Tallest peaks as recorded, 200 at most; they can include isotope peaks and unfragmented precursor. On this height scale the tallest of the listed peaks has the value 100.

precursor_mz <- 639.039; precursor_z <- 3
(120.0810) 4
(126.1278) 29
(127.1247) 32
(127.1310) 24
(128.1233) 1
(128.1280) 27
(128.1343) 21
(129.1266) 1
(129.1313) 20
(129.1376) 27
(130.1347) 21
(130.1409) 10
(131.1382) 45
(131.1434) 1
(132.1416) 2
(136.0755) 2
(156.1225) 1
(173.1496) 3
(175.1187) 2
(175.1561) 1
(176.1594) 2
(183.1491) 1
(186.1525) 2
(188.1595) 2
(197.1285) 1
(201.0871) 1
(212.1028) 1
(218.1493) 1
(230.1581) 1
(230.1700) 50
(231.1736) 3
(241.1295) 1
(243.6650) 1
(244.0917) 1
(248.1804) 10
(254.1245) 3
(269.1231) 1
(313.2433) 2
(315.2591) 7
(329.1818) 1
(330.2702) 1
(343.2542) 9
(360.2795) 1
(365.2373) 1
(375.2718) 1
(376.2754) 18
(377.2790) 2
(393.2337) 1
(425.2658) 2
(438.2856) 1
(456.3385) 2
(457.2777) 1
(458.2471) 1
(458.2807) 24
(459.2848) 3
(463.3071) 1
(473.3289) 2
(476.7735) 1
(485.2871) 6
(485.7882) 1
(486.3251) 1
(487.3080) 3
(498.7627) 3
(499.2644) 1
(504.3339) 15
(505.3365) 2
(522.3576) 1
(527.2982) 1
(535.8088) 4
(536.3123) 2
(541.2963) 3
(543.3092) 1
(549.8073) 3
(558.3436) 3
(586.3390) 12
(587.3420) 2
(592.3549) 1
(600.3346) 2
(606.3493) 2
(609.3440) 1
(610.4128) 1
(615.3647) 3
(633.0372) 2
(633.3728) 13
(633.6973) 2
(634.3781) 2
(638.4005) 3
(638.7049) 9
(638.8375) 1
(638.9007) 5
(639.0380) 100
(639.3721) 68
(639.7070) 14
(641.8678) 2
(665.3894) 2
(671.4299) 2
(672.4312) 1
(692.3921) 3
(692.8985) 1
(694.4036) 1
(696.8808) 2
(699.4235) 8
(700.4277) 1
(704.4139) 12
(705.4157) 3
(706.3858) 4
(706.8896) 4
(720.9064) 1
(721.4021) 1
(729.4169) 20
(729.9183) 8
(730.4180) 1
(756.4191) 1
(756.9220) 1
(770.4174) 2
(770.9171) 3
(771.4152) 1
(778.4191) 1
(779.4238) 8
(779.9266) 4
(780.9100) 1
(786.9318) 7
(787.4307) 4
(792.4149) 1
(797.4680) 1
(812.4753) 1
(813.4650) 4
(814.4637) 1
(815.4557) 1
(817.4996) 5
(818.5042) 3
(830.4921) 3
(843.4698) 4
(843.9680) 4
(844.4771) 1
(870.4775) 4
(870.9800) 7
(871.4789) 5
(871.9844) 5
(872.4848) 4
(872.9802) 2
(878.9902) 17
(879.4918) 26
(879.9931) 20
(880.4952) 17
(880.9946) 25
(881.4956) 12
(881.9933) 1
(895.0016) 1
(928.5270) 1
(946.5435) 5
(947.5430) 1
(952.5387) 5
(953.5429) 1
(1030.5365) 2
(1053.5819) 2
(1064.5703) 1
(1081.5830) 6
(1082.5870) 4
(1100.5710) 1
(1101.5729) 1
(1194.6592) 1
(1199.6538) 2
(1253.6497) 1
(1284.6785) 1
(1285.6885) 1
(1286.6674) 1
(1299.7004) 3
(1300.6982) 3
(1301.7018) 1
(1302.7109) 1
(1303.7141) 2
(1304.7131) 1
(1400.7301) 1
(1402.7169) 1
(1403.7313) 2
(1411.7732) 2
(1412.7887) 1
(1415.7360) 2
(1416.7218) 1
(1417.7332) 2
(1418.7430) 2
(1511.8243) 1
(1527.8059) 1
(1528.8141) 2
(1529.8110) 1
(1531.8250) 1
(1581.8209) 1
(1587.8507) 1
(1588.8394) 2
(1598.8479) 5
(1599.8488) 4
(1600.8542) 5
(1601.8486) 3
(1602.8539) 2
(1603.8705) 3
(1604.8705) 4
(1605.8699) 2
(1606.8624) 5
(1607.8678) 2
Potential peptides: {"(+229.16)-IDQLNRELAEQK(+229.16)": "99%"}
PTMs: a TMT 6/10/11-plex tag on the N-terminus and a TMT 6/10/11-plex tag on K12
Calculated monoisotopic mass: 1914.0940 Da
Share of listed intensity explained: 69%
Bond coverage: 11 of 11
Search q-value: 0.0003
Annotated peaks:
  639.0380 prec^3
  639.3721 prec^3 isotope
  230.1700 whole tag
  131.1382 tag reporter
  127.1247 tag reporter
  126.1278 tag reporter
  128.1280 tag reporter
  129.1376 tag reporter
  458.2807 b2
  127.1310 tag reporter
  128.1343 tag reporter
  130.1347 tag reporter
  729.4169 y10^2
  129.1313 tag reporter
  376.2754 y1
  504.3339 y2
  639.7070 prec^3 2nd isotope
  633.3728 y3
  704.4139 y4
  586.3390 b3
  130.1409 tag reporter
  343.2542 b1
  729.9183 y10^2 isotope
  699.4235 b4
  315.2591 a1
  786.9318 y11^2
  1081.5830 b7-NH3
  485.2871 b6^2
  946.5435 y6
  817.4996 y5
  952.5387 b6-NH3
  706.8896 b10^2 isotope
  813.4650 b5
  787.4307 y11^2 isotope
  1082.5870 b7-NH3 isotope
  706.3858 b10^2
  459.2848 b2 isotope
  770.9171 b11^2 isotope
  541.2963 b7-NH3^2
  231.1736 whole tag isotope
  818.5042 y5 isotope
  487.3080 y2-NH3
  705.4157 y4 isotope
  558.3436 a3
  615.3647 y3-H2O
  549.8073 b7^2
  606.3493 b8^2
  633.0372 prec-H2O^3
  770.4174 b11^2
  634.3781 y3 isotope
  377.2790 y1 isotope
  1411.7732 b10
  587.3420 b3 isotope
  505.3365 y2 isotope
  671.4299 a4
  641.8678 b9^2
  1199.6538 y8-NH3
  665.3894 y9^2
  132.1416 tag reporter isotope
  600.3346 y8-NH3^2
  485.7882 b6^2 isotope
  244.0917 internal DQ
  700.4277 b4 isotope
  131.1434 tag reporter
  1194.6592 b8-NH3
  778.4191 y11-NH3^2
  814.4637 b5 isotope
  201.0871 internal AE
  928.5270 y6-H2O
  771.4152 b11^2 2nd isotope
  476.7735 b6-NH3^2
  720.9064 y10-NH3^2
  486.3251 y2-H2O
  672.4312 a4 isotope
  953.5429 b6-NH3 isotope
  128.1233 tag reporter
  721.4021 y10-NH3^2 isotope
  730.4180 y10^2 2nd isotope
  543.3092 y7-NH3^2
  947.5430 y6 isotope
  129.1266 tag reporter
  1412.7887 b10 isotope

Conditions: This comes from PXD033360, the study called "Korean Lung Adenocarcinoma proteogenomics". The sample derives from Homo sapiens. Sample details: material: lung tissue; clinical group: never-smoker lung adenocarcinoma without EGFR or ALK alteration; extract: tryptic peptides, high-pH reversed-phase fraction, global proteome; fraction: 18. The protease used was trypsin. The instrument in this experiment was Q Exactive; ions were fragmented by HCD.